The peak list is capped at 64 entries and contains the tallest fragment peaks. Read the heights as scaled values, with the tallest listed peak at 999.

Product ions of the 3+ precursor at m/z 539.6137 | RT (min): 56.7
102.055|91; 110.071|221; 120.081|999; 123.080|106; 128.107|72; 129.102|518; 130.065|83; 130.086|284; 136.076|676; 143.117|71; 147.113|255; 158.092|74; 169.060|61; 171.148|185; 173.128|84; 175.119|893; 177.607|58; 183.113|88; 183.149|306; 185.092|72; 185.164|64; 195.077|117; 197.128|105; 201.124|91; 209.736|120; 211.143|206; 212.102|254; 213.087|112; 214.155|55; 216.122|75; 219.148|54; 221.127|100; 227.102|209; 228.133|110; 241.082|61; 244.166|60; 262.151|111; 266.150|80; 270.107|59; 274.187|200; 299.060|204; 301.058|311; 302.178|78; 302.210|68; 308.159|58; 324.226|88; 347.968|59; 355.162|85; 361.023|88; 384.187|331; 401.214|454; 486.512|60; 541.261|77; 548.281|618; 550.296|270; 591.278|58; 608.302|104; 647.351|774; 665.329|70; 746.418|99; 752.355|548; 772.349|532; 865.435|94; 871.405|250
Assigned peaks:
175.119: y1 +R
401.214: y3 +PE
548.281: y4 +F
647.351: y5 +V
746.418: y6 +V
772.349: b7
871.405: b8 +V
158.092: y1-NH3
384.187: y3-NH3
355.162: b3-NH3
102.055: imm E
120.081: imm F
ID: KENGDLDVVVFPER
Posterior probability: 90%
Also possible: none found
Monoisotopic mass: 1615.8206 Da
Precursor error: -0.8 ppm
Share of listed intensity explained: 41%
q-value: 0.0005
Organism: Phaeodactylum tricornutum
Observed mass: 1615.819 Da
Order taken from the database: K1-D7, P12-E13
Probably mixed in: NPLSDFEVR, charge 2, m/z 538.77; its peaks: b2 212.102, y2 274.187, y4 550.296, y5 665.329, y6 752.355, y7 865.435

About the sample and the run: The analysed material came from Phaeodactylum tricornutum. Sample conditions: strain: Pt1 CCMP2561; material: cells; time: 7 days. Proteins were digested with trypsin. Fragmentation: HCD; instrument: Q Exactive HF.